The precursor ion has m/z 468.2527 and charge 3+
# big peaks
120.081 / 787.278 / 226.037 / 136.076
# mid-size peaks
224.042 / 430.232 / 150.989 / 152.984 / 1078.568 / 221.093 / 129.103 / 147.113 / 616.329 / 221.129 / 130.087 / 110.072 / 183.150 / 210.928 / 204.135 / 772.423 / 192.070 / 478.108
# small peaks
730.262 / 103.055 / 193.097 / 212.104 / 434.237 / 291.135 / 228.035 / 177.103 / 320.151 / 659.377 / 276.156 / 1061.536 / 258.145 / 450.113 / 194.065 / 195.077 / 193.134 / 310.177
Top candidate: NPLPNHAGNLVEK
Confidence in the match: 90%
Could also be: n/a
Molecular formula: C61H99N19O19
Precursor error: -0.1 ppm
Share of listed intensity explained: 14%
Cleavages seen: 6 of 12
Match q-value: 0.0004
Protein: UDP-N-acetylenolpyruvoylglucosamine reductase (murB, P18579)
Residues whose order the peaks leave open: N1-P2, P4-N5, H6-A7, G8-V11
Annotated peaks:
110.072 immonium H
129.103 y1-H2O
130.087 y1-NH3
147.113 y1
195.077 b2-NH3
212.104 b2
258.145 y2-H2O
276.156 y2
434.237 y8^2
659.377 y6
1061.536 y10-NH3
1078.568 y10

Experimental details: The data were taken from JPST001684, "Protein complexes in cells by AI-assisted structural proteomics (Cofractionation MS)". Taxon: Bacillus subtilis subsp. subtilis str. 168. Sample conditions: strain: 168. The proteins were cleaved with trypsin. Instrument | Q Exactive.